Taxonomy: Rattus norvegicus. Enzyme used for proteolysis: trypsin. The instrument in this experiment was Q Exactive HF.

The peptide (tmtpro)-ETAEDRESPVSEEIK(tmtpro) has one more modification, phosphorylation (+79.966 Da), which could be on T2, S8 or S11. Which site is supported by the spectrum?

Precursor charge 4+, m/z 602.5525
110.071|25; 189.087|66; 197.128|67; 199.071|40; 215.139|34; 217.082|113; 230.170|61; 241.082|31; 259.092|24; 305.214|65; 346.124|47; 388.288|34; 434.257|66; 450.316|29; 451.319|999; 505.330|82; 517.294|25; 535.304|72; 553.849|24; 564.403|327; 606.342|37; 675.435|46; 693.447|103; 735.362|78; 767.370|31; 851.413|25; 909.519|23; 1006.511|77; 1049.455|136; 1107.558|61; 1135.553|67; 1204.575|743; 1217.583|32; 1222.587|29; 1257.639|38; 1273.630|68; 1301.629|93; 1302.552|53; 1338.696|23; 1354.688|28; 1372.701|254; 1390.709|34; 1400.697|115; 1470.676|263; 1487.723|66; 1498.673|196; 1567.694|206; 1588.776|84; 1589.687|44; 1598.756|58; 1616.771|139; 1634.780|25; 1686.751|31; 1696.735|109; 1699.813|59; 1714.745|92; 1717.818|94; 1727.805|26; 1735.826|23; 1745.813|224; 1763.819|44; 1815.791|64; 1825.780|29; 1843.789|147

y5 at 909.519, b8 at 1302.552 and b10 at 1498.673 can be matched with the modification on S8, but not with it on S11. Looking at b2 at 535.304, b6 at 1006.511 and b7 at 1135.553, the match is with S8, not with T2. The location is S8: (tmtpro)-ETAEDRES(ph)PVSEEIK(tmtpro).

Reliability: near certain
Explained peaks: 189.09 (SE-CO internal); 197.13 (PV internal); 199.07 (SE-H2O internal); 217.08 (SE internal); 241.08 (EE-H2O internal); 259.09 (EE internal); 305.21 (cleaved tag); 346.12 (SEE internal); 434.26 (b1); 451.32 (y1); 517.29 (b2-H2O); 535.30 (b2); 564.40 (y2); 606.34 (b3); 675.44 (y3-H2O); 693.45 (y3); 909.52 (y5); 1006.51 (b6); 1107.56 (a7); 1135.55 (b7); 1204.58 (b8-H3PO4); 1301.63 (b9-H3PO4); 1302.55 (b8); 1400.70 (b10-H3PO4); 1470.68 (a10); 1487.72 (b11-H3PO4); 1498.67 (b10); 1567.69 (b11-H2O); 1616.77 (b12-H3PO4); 1686.75 (a12); 1696.74 (b12-H2O); 1714.75 (b12); 1745.81 (b13-H3PO4); 1815.79 (a13); 1825.78 (b13-H2O); 1843.79 (b13)